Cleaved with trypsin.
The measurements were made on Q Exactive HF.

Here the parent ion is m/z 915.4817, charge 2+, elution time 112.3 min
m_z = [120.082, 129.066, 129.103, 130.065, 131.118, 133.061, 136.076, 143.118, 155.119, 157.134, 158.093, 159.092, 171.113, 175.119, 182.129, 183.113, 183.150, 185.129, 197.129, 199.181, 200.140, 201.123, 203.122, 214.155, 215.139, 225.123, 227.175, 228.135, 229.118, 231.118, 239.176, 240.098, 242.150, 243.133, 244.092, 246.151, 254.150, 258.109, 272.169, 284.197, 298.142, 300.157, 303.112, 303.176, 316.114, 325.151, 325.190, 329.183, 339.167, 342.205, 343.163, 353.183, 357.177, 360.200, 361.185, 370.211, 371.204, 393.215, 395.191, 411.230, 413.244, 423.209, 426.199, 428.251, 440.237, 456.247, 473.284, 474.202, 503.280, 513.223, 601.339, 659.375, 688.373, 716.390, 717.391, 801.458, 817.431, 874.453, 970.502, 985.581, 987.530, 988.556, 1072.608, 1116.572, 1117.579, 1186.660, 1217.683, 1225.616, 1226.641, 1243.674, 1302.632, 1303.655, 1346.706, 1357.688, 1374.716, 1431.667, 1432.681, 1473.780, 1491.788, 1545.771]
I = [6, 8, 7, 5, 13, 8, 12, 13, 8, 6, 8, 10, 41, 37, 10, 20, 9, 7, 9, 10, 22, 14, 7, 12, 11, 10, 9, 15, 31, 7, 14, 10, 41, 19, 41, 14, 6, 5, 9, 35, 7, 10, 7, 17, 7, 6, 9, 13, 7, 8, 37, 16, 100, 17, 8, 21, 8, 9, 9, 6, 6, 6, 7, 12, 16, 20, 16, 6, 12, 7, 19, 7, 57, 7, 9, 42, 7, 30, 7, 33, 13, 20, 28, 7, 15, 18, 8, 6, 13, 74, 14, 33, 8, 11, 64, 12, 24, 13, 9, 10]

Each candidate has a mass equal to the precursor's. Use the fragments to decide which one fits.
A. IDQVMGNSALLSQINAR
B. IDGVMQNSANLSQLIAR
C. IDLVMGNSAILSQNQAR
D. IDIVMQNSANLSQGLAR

The answer is A.

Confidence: confident
Interpreted peaks: [(357.177, "b3"), (1243.674, "y12"), (1374.716, "y13"), (688.373, "y6"), (801.458, "y7"), (175.119, "y1"), (343.163, "int. DQV"), (985.581, "y9"), (229.118, "b2"), (1072.608, "y10"), (456.247, "b4"), (601.339, "y5"), (1186.660, "y11"), (360.200, "y3"), (473.284, "y4"), (201.123, "a2"), (1473.780, "y14"), (1226.641, "y12-NH3"), (329.183, "a3"), (428.251, "a4"), (1357.688, "b13"), (158.093, "y1-NH3"), (339.167, "b3-H2O"), (303.112, "int. MGN"), (474.202, "int. DQVM")]
Likely interfering peptide: VAILEGEELGTYLHGAR (2+), giving b2 171.113, b3 284.197, y3 303.176, y4 440.237, y7 817.431, y8 874.453, y9 987.530